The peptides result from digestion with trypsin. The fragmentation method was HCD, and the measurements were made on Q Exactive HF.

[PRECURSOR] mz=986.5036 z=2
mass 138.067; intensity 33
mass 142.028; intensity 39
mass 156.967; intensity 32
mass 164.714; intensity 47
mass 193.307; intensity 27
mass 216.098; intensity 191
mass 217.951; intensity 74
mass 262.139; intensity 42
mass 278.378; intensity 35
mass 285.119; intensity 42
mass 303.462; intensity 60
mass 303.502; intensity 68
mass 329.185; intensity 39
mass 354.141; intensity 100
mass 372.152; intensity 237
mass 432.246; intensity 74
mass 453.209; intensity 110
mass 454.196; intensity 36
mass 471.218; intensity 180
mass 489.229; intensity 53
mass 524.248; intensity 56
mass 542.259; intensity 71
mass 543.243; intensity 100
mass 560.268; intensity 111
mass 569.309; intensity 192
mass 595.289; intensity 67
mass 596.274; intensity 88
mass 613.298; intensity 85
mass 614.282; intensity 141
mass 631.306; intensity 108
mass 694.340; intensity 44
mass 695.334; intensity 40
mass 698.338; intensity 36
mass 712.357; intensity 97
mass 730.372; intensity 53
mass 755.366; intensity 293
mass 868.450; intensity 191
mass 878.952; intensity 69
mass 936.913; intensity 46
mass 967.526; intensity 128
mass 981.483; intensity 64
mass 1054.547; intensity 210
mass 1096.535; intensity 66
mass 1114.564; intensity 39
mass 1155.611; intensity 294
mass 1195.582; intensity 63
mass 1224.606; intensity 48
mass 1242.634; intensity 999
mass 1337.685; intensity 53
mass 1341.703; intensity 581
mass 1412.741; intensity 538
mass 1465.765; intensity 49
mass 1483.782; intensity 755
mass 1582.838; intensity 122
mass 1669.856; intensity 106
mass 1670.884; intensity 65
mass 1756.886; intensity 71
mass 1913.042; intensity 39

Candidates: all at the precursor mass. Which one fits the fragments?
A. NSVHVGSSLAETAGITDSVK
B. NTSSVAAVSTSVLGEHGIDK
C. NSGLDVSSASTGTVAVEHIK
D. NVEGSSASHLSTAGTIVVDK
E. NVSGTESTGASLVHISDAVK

B; NTSSVAAVSTSVLGEHGIDK. Tally of matched b and y ions: 1 for A, 22 for B, 0 for C, 1 for D and 1 for E.

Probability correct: 99%
Assigned peaks:
y2 262.139
y4 432.246
y5 569.309
y6 698.338
y7 755.366
y8 868.450
y9 967.526
y10 1054.547
y11 1155.611
y12 1242.634
y13 1341.703
y14 1412.741
y15 1483.782
y16 1582.838
y17 1669.856
y18 1756.886
y18 2+ 878.952
b2 216.098
b5 489.229
b6 560.268
b7 631.306
b8 730.372
y12-H2O 1224.606
y15-H2O 1465.765
b3-H2O 285.119
b4-H2O 372.152
b5-H2O 471.218
b6-H2O 542.259
b6-NH3 543.243
b7-H2O 613.298
b7-NH3 614.282
b8-H2O 712.357